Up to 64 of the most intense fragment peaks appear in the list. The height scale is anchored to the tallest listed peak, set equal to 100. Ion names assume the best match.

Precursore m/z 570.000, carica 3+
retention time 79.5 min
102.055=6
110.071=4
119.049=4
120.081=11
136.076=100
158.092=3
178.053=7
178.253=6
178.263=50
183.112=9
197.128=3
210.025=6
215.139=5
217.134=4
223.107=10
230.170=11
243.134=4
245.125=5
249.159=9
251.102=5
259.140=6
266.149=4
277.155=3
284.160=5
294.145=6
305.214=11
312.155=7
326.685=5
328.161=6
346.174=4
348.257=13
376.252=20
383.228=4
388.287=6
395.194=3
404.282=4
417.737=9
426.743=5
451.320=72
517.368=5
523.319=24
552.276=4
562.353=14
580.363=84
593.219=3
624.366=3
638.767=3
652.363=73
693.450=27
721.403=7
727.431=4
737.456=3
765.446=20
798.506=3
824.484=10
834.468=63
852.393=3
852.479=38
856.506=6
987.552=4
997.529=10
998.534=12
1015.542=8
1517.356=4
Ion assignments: {"102.06": "immonium E", "120.08": "immonium F", "136.08": "immonium Y", "215.14": "int. EL-CO", "223.11": "int. SY-CO", "243.13": "int. EL", "249.16": "int. YL-CO", "251.10": "int. SY", "277.16": "int. YL", "305.21": "whole tag", "348.26": "a1", "376.25": "b1", "451.32": "y1", "523.32": "b2", "562.35": "y2-H2O", "580.36": "y2", "624.37": "a3", "652.36": "b3", "693.45": "y3", "737.46": "a4", "765.45": "b4", "824.48": "a5", "834.47": "b5-H2O", "852.48": "b5", "856.51": "y4", "987.55": "a6", "997.53": "b6-H2O", "998.53": "b6-H2O iso1", "1015.54": "b6"}
Candidates, best first:
- [TMTpro]-AFELSYLEK[TMTpro], 0.99
Mods: a TMTpro tag on the N-terminus and a TMTpro tag on K9
Elemental formula: C68[13C]14H128N12[15N]4O22
Intensity explained: 75%
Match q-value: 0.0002
Source protein: FH1/FH2 domain-containing protein 3 (Fhod3, Q76LL6)
Residues: 1260-1268
Taxon: Mus musculus
Measured neutral mass: 1706.978 Da
Residues the ladder does not order: none

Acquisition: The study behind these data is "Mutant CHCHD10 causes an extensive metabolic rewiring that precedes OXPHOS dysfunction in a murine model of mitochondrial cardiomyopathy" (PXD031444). Organism(s): Mus musculus. Conditions of this sample: material: heart. The digest was prepared with trypsin. Fragment spectra were generated by HCD and measured on Orbitrap Fusion Lumos.